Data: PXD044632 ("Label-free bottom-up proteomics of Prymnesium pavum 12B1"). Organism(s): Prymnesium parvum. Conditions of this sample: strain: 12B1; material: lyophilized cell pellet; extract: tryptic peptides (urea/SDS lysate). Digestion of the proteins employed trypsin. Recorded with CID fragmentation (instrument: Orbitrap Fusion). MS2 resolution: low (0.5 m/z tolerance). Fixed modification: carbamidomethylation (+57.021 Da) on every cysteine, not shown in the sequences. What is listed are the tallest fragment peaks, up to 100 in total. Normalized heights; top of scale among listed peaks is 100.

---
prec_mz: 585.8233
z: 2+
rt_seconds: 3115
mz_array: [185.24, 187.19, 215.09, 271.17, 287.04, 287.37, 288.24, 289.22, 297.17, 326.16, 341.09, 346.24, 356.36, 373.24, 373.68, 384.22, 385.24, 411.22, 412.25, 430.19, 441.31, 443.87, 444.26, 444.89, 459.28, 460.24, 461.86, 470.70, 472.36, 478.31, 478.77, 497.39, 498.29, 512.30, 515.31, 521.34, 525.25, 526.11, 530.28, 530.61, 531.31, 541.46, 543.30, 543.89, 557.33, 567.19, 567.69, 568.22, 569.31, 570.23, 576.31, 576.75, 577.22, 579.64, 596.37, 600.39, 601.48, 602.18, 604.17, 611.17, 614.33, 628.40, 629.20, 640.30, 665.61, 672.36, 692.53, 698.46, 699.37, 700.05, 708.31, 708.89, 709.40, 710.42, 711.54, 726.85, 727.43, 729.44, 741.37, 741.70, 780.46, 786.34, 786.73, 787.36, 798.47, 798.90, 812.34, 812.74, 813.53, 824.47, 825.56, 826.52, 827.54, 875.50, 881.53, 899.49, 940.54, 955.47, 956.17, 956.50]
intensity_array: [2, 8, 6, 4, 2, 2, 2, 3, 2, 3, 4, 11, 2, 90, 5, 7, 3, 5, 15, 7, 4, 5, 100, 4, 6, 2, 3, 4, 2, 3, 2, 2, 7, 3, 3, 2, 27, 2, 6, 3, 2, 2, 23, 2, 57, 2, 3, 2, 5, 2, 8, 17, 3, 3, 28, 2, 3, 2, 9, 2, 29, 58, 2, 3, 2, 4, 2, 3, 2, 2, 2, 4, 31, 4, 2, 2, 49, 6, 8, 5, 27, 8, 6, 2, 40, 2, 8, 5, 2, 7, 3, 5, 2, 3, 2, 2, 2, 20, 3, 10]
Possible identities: {"ETQALALAPTR": "99%"}
Elemental formula: C50H87N15O17 | Bond coverage: 7 of 10 | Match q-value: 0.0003 | From protein: RNA helicase (AB1Y20_001007, A0AB34K721) | Protein positions: 87-97 | Protein's organism: Prymnesium parvum | Neutral mass: 1169.632 Da
Fragment assignments: 373.24 y3 +PTR, 444.26 y4 +A, 557.33 y5 +L, 628.40 y6 +A, 812.34 y8 +AL, 940.54 y9 +Q, 430.19 b4, 543.30 b5 +L, 614.33 b6 +A, 727.43 b7 +L, 798.47 b8 +A, 341.09 b3-H2O, 412.25 b4-H2O, 525.25 b5-H2O, 596.37 b6-H2O, 709.40 b7-H2O, 780.46 b8-H2O, 576.75 parent-H2O++, 526.11 b5-H2O isotope